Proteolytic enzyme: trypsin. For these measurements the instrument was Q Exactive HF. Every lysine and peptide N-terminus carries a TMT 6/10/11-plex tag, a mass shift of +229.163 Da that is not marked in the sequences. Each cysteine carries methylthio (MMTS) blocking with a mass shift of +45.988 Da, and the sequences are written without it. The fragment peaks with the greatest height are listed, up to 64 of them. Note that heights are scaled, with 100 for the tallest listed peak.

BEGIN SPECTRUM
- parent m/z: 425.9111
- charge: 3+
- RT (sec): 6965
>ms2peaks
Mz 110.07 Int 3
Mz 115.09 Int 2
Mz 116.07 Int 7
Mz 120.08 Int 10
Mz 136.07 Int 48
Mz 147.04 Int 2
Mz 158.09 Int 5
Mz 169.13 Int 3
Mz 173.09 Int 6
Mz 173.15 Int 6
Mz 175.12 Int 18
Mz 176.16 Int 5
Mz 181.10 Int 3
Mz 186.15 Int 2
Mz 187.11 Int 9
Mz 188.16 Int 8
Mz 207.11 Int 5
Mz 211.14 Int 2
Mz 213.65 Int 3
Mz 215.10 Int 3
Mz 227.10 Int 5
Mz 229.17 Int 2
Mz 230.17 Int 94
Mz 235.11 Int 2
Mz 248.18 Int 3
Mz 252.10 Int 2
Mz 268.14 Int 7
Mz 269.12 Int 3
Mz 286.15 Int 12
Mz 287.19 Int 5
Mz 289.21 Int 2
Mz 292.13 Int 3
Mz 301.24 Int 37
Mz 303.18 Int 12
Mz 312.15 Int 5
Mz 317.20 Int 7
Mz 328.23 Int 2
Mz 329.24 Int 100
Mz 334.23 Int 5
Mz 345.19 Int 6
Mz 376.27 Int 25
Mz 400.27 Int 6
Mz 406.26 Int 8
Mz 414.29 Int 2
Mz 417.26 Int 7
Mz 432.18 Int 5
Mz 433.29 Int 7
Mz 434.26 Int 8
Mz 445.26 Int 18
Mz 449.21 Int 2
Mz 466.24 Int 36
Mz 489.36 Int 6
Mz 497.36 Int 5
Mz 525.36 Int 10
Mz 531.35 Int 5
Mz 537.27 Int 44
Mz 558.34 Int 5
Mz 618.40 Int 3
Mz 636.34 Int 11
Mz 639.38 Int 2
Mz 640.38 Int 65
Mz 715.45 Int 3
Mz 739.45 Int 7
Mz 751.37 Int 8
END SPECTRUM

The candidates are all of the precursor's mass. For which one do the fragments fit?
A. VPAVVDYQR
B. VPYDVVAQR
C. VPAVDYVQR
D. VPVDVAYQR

Option D. The counts of b and y ions that match are 4 for A, 3 for B, 3 for C and 10 for D.

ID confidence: 0.99
What each peak is:
mz,ion
329.24,b1+
230.17,tag ion
640.38,b4+
136.07,Imm-Y
537.27,y4+
301.24,a1+
466.24,y3+
175.12,y1+
286.15,y2-NH3+
303.18,y2+
636.34,y5+
525.36,b3+
187.11,int. VD-CO
751.37,y6+
739.45,b5+
312.15,int. PVD
207.11,int. AY-CO
158.09,y1-NH3+
497.36,a3+
215.10,int. VD
292.13,int. YQ
449.21,y3-NH3+
235.11,int. AY